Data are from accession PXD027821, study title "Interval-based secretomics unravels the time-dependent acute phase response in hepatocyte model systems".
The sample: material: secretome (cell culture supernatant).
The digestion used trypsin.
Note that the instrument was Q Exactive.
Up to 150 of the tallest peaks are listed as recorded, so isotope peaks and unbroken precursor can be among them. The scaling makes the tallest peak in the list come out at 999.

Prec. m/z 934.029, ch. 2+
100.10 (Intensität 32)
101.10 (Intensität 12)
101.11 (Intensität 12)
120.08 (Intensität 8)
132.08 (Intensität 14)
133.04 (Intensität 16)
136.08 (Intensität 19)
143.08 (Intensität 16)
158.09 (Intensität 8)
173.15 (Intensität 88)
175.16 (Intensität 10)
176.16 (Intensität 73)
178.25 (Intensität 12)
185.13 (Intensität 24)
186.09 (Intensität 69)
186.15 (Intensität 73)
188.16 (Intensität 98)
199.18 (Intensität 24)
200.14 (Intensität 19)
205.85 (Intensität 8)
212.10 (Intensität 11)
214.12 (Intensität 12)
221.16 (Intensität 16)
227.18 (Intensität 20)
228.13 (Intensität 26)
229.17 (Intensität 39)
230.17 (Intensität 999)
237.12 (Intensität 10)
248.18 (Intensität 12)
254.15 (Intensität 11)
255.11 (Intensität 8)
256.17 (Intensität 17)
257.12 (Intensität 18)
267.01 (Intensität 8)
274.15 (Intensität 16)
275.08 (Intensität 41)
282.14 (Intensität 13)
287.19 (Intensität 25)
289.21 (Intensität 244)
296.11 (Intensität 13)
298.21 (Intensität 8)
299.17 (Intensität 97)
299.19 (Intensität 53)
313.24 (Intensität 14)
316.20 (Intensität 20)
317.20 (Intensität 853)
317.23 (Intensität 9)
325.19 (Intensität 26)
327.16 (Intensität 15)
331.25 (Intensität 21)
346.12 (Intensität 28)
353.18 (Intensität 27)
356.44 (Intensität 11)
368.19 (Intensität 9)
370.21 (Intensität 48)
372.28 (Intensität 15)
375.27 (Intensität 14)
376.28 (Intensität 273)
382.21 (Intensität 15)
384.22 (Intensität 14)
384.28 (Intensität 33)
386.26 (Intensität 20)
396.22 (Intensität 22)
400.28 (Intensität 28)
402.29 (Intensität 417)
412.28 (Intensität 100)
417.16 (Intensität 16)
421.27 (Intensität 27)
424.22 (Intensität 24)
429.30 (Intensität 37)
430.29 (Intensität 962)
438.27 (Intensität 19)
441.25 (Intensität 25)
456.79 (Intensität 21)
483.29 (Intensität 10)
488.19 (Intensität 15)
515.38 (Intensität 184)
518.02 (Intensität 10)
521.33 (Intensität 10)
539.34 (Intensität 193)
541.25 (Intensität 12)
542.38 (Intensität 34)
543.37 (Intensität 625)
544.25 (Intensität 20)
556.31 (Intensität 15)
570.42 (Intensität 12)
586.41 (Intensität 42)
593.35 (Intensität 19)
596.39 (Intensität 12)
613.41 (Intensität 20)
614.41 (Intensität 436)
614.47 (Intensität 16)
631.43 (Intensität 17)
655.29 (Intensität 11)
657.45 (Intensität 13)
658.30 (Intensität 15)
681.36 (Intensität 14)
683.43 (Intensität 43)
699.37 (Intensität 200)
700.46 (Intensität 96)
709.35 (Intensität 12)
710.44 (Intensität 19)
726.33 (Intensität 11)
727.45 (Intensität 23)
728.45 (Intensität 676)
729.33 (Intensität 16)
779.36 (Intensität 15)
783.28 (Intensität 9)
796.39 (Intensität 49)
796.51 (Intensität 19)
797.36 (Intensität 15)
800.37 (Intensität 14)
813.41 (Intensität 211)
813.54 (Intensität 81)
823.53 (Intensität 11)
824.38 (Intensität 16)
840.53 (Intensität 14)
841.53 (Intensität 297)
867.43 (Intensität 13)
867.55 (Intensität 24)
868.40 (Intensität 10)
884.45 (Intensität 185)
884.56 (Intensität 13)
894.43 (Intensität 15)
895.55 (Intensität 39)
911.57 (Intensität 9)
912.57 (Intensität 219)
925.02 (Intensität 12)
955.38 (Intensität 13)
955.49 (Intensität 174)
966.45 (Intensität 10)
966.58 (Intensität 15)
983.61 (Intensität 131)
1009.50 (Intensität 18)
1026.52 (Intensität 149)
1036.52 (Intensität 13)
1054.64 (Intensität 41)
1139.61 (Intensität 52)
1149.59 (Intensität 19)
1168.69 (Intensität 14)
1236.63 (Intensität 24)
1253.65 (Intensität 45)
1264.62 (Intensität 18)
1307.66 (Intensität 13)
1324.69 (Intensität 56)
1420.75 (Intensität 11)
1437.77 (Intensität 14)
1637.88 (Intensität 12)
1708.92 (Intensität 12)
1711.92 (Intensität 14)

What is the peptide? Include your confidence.
1) (tmt)-SLIANLAAANC(cam)YK(tmt) | 0.99

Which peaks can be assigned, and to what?
133.04 is immonium C(cam) | 136.08 is immonium Y | 143.08 is int. AA | 158.09 is int. AN-CO | 185.13 is int. IA | 186.09 is int. AN | 199.18 is int. LI-CO | 200.14 is int. NL-CO | 214.12 is int. AAA | 227.18 is int. LI | 228.13 is int. NL | 230.17 is intact tag | 256.17 is int. LAA | 257.12 is int. AAN | 275.08 is int. NC(cam) | 289.21 is a1 | 298.21 is int. LIA | 299.17 is int. IAN | 317.20 is b1 | 346.12 is int. ANC(cam) | 370.21 is int. ANLA | 376.28 is y1 | 402.29 is a2 | 412.28 is b2-H2O | 417.16 is int. AANC(cam) | 430.29 is b2 | 515.38 is a3 | 521.33 is y2-H2O | 539.34 is y2 | 543.37 is b3 | 586.41 is a4 | 596.39 is b4-H2O | 614.41 is b4 | 681.36 is y3-H2O | 699.37 is y3 | 700.46 is a5 | 710.44 is b5-H2O | 728.45 is b5 | 796.39 is y4-NH3 | 813.41 is y4 | 813.54 is a6 | 823.53 is b6-H2O | 841.53 is b6 | 867.43 is y5-NH3 | 884.45 is y5 | 895.55 is b7-NH3 | 912.57 is b7 | 925.02 is prec-H2O++ | 955.49 is y6 | 966.58 is b8-NH3 | 983.61 is b8 | 1009.50 is y7-NH3 | 1026.52 is y7 | 1054.64 is b9 | 1139.61 is y8 | 1168.69 is b10 | 1236.63 is y9-NH3 | 1253.65 is y9 | 1307.66 is y10-NH3 | 1324.69 is y10 | 1420.75 is y11-NH3 | 1437.77 is y11

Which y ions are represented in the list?
y1, y2, y3, y4, y5, y6, y7, y8, y9, y10 and y11.

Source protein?
Adenosine kinase (ADK, P55263), residues 150 to 162.

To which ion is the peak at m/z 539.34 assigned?
m/z 539.34 corresponds to y2, i.e. the last 2 residues (YK), charge 1+.

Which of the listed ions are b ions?
b1, b2, b3, b4, b5, b6, b7, b8, b9 and b10.